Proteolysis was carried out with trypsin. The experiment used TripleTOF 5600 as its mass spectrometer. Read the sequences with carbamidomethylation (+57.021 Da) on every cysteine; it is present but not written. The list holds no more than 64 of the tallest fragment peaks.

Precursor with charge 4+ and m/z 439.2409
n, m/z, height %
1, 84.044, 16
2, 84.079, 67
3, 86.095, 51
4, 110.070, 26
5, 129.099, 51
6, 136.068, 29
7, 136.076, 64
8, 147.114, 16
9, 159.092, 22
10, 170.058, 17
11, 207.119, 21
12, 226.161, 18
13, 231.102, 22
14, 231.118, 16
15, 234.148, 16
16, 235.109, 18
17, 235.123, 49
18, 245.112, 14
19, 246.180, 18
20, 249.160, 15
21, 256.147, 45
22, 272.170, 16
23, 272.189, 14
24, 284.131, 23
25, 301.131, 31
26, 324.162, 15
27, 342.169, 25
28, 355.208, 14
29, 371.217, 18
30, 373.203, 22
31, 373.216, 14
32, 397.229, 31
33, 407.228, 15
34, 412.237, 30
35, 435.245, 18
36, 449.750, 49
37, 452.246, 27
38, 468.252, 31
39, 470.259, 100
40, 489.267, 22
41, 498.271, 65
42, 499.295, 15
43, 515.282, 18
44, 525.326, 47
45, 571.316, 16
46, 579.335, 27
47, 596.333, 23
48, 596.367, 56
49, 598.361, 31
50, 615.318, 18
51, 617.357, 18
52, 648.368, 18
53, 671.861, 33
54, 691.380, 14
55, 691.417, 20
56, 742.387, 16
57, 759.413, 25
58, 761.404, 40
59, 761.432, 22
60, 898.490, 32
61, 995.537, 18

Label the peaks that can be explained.
147.114 (y1 +K) | 373.203 (y3 +PE) | 470.259 (y4 +P) | 598.361 (y5 +K) | 761.432 (y6 +Y) | 898.490 (y7 +H) | 449.750 (y7++) | 995.537 (y8 +P) | 498.271 (y8++) | 615.318 (y10++ +AY) | 671.861 (y11++ +L) | 226.161 (b2 +KP) | 412.237 (b3 +W) | 525.326 (b4 +L) | 596.367 (b5 +A) | 759.413 (b6 +Y) | 691.380 (b11++) | 452.246 (y4-H2O) | 489.267 (y8-H2O++) | 579.335 (b5-NH3) | 742.387 (b6-NH3) | 371.217 (b6-H2O++) | 235.109 (int(AY)) | 235.123 (int(PH)) | 301.131 (int(HY)) | 397.229 (int(PWL)) | 84.044 (immonium E-H2O) | 86.095 (immonium L/I) | 110.070 (immonium H) | 136.076 (immonium Y) | 159.092 (immonium W)

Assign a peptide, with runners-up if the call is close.
KPWLAYPHYKPPEK
Match probability: 0.99
Next best: none